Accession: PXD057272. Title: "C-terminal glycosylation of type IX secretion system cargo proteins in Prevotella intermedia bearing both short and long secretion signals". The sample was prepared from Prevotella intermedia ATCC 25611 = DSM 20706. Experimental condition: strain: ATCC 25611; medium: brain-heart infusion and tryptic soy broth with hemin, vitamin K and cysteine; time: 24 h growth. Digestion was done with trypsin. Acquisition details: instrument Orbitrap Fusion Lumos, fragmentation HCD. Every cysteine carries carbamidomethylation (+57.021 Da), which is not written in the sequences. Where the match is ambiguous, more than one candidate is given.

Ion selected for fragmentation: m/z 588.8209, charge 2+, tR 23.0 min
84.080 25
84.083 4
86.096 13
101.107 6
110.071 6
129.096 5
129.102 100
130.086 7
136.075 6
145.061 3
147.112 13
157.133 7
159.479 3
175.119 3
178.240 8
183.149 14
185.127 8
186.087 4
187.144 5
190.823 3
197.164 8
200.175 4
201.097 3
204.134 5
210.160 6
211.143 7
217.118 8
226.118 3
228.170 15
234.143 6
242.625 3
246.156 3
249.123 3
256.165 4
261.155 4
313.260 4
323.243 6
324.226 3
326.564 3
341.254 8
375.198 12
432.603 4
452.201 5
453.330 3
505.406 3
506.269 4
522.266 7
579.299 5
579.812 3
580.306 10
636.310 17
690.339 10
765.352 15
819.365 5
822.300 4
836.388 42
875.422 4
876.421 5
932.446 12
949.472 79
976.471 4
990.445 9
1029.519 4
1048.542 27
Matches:
1) KVIAENFNGGK - 99%
PTMs: none
Monoisotopic mass: 1175.6299 Da
Precursor error: -2.2 ppm
Explained intensity: 73%
Organism: Prevotella intermedia
Matched peaks:
147.112 y_1 +K
204.134 y_2 +G
261.155 y_3 +G
375.198 y_4 +N
522.266 y_5 +F
636.310 y_6 +N
765.352 y_7 +E
836.388 y_8 +A
949.472 y_9 +I
1048.542 y_10 +V
228.170 b_2 +KV
341.254 b_3 +I
129.102 y_1-H2O
130.086 y_1-NH3
819.365 y_8-NH3
932.446 y_9-NH3
210.160 b_2-H2O
211.143 b_2-NH3
323.243 b_3-H2O
324.226 b_3-NH3
101.107 a_1
200.175 a_2
313.260 a_3
579.812 precursor-H2O²⁺
580.306 precursor-NH3²⁺
157.133 internal IA-CO
185.127 internal IA
84.080 K-NH3 immonium
86.096 L/I immonium